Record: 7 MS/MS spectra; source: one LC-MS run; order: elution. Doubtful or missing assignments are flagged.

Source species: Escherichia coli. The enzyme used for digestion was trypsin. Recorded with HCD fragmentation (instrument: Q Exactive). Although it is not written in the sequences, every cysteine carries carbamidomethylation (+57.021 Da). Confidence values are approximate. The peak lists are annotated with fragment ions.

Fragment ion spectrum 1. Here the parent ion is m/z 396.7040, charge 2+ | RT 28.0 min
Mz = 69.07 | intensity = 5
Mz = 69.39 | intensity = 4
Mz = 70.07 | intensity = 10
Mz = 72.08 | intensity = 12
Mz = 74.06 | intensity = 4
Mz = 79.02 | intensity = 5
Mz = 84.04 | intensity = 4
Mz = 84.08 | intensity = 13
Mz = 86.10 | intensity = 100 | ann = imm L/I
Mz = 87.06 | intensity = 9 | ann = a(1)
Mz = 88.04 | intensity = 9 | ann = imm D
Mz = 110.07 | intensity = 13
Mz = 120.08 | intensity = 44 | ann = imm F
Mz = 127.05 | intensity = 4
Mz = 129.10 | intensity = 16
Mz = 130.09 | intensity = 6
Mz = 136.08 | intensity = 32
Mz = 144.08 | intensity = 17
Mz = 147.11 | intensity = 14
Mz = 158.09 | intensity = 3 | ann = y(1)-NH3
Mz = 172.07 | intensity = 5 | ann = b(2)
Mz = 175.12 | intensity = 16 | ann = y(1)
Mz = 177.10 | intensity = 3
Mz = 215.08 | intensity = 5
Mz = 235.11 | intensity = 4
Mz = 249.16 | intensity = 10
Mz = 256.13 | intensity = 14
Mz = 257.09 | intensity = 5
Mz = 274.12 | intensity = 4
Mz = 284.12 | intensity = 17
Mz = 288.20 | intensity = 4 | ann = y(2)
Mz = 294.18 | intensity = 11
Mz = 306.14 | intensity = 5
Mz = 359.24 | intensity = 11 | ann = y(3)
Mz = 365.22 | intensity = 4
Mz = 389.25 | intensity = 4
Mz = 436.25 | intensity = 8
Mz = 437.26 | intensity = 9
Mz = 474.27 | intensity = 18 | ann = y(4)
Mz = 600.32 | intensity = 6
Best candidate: NGFDAIR - tentative, 60%; alternatively NGFDALR - doubtful, 35%
The I/L forms fit the peaks equally well.

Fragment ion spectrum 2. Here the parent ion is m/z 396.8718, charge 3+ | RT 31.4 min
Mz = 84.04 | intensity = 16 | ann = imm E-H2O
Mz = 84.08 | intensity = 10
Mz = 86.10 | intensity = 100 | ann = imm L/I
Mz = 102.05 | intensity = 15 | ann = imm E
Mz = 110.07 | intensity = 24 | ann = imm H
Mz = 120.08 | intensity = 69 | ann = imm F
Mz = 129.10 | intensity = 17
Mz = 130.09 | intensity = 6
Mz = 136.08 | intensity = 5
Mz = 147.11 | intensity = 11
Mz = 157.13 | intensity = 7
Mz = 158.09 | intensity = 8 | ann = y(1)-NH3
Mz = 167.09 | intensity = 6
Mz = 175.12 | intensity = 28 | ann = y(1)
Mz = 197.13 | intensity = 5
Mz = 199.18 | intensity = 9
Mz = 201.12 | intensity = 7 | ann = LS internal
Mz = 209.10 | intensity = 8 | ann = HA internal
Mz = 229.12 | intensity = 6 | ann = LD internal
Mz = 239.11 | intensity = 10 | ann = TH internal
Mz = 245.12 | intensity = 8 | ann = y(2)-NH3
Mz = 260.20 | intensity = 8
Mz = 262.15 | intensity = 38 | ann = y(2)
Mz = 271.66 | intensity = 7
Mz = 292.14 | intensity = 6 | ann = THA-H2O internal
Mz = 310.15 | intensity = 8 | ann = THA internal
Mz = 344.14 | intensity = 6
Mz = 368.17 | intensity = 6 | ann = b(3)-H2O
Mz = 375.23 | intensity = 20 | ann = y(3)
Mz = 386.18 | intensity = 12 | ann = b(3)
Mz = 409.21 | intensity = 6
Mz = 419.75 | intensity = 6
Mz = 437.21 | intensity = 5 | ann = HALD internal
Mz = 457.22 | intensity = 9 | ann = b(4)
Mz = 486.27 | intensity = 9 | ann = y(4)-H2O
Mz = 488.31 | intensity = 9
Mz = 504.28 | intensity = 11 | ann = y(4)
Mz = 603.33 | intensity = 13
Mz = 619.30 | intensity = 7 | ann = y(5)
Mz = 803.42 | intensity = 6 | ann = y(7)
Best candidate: FTHALDELSR - confident, 99%
Modified residues: none
Calculated monoisotopic mass: 1187.5935 Da
Precursor error: +0.1 ppm

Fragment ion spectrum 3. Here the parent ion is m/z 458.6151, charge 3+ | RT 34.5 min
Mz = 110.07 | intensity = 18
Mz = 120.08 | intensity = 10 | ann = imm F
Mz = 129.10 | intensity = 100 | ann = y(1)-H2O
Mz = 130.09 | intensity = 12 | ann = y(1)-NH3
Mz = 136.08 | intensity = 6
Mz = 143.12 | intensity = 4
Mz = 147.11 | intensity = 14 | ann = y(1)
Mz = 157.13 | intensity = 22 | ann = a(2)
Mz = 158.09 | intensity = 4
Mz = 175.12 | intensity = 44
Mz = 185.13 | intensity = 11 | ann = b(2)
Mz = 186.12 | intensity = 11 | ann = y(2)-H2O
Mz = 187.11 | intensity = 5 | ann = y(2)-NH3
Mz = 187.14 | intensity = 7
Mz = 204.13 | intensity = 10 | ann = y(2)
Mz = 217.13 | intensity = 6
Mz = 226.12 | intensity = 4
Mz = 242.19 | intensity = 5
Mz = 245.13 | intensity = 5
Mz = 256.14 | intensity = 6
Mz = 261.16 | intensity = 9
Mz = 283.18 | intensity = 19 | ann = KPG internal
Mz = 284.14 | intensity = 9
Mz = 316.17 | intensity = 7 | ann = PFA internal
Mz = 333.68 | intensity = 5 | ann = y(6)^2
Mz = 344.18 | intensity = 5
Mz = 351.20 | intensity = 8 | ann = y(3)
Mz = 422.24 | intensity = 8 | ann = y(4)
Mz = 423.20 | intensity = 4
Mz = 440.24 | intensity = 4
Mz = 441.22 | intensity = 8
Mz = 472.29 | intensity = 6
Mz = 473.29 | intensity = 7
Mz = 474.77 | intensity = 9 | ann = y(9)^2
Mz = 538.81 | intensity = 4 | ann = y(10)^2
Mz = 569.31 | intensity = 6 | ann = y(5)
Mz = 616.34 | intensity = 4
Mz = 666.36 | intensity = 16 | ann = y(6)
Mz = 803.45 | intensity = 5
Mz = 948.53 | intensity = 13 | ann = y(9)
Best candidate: LAIKPGKPFAFGK - confident, 99%
Modified residues: none
Calculated monoisotopic mass: 1372.8231 Da
Precursor error: +0.3 ppm

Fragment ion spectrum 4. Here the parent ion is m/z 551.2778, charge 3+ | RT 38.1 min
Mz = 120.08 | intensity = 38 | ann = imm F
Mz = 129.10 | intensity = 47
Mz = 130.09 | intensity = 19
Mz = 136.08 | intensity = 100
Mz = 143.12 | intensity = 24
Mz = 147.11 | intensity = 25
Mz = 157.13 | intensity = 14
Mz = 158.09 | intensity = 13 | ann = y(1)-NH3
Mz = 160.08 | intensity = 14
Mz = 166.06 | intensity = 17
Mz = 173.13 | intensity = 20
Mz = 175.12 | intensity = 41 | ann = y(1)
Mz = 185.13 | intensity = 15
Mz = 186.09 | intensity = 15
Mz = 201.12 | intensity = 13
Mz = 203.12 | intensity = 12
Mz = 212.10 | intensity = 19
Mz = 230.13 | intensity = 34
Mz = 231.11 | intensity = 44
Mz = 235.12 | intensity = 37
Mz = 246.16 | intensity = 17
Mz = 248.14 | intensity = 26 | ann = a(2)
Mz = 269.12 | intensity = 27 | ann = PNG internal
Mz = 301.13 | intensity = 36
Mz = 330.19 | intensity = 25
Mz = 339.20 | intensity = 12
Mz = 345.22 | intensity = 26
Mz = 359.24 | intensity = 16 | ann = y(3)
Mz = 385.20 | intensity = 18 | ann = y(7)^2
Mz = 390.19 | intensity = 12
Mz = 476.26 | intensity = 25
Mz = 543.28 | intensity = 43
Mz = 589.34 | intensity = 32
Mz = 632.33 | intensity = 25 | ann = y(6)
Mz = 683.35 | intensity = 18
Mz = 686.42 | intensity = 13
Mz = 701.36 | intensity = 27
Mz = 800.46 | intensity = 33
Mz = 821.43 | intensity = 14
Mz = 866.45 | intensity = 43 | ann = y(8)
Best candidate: QFPNGIEPHGTDALR - fairly confident, 90%
Modified residues: none
Calculated monoisotopic mass: 1650.8114 Da
Precursor error: +0.1 ppm
Probable second peptide in the scan: HPLQLYSLGTPNGQK (3+), giving 147.11 -> y(1) | 235.12 -> b(2) | 476.26 -> b(4) | 543.28 -> y(5) | 589.34 -> b(5) | 701.36 -> y(7)

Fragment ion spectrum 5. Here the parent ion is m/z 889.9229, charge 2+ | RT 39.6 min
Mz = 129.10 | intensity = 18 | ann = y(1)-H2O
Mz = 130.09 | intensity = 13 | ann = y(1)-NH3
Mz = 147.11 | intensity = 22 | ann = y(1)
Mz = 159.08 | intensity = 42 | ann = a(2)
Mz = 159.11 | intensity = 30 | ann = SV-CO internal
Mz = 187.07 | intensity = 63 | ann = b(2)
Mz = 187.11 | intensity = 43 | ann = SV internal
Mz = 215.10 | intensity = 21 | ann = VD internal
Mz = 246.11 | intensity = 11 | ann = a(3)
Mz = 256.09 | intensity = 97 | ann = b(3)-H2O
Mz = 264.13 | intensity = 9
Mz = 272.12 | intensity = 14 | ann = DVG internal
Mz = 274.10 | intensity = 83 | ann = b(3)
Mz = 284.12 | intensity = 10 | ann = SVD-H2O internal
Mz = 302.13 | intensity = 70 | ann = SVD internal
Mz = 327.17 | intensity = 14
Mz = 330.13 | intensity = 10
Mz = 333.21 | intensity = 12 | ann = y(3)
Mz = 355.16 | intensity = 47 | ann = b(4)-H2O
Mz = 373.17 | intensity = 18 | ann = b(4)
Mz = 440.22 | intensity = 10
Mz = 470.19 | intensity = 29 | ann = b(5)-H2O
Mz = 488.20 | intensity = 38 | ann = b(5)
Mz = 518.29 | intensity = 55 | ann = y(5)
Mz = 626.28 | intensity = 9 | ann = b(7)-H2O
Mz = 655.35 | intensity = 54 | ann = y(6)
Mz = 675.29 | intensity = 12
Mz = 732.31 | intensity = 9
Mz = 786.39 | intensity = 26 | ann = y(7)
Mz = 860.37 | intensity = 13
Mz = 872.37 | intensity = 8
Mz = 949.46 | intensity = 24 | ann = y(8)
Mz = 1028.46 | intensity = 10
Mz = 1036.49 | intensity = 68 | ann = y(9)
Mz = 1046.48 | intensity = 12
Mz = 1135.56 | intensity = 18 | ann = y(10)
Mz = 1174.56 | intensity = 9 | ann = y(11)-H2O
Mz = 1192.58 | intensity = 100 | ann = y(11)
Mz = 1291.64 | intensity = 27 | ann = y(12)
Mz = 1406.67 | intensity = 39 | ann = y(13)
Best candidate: DASVDVGVSYMHGQSVK - confident, 99%
Modified residues: none
Calculated monoisotopic mass: 1777.8305 Da
Precursor error: +0.4 ppm

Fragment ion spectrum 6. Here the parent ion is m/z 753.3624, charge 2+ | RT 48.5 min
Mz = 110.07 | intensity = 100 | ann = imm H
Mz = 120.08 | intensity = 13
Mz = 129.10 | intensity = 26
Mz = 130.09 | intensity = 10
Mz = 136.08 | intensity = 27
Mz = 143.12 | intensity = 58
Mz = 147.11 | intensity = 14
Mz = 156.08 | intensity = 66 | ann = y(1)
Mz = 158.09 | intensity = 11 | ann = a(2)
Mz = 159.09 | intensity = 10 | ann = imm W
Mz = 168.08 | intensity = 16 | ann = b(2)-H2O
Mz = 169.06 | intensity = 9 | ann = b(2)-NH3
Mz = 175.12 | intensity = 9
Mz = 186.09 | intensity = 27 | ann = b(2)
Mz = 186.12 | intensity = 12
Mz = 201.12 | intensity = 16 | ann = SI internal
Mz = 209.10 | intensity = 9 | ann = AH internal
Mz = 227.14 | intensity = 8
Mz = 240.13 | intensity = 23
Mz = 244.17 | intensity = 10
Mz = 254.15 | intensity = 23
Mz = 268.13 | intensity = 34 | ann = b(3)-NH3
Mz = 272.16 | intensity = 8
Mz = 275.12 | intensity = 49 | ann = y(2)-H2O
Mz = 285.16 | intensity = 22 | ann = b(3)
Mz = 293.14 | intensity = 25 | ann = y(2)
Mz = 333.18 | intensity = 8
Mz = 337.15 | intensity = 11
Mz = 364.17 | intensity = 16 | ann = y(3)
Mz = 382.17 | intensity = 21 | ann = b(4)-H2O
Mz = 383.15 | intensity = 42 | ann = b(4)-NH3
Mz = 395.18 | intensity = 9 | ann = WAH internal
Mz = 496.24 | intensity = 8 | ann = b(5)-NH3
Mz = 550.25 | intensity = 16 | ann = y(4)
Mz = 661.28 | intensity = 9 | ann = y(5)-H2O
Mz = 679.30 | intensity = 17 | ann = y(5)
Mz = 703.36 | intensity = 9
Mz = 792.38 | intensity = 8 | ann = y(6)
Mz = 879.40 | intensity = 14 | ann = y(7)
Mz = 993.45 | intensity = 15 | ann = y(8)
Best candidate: QGVDLNSIEWAHH - confident, 99%
Modified residues: none
Calculated monoisotopic mass: 1504.7059 Da
Precursor error: +2.9 ppm

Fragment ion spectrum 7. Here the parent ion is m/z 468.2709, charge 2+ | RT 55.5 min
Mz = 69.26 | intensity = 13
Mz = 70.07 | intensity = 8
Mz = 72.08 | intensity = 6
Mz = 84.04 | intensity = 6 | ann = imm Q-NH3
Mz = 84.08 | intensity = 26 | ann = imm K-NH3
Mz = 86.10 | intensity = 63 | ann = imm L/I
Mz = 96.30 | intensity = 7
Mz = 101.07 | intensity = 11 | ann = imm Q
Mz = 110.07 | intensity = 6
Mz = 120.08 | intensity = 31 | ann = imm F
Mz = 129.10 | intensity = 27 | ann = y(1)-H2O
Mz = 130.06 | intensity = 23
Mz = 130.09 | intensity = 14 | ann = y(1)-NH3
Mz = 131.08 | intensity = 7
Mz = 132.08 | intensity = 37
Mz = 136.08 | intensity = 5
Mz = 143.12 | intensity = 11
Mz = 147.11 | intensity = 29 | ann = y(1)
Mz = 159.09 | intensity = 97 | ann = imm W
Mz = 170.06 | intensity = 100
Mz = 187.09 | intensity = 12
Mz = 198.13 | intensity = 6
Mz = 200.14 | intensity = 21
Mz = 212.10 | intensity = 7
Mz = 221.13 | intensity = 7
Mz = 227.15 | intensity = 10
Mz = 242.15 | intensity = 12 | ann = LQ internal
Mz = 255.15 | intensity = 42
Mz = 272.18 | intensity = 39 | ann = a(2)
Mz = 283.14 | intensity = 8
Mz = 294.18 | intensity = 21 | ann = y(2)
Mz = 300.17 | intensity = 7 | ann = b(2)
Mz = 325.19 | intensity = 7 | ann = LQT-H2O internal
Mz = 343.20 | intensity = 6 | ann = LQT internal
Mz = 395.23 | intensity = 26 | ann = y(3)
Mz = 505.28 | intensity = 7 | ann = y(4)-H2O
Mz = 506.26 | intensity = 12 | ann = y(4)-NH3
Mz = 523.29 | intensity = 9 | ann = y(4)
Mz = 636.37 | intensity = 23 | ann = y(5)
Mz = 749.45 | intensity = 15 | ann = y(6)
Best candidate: WLLQTFK - confident, 99%
Modified residues: none
Calculated monoisotopic mass: 934.5276 Da
Precursor error: -0.4 ppm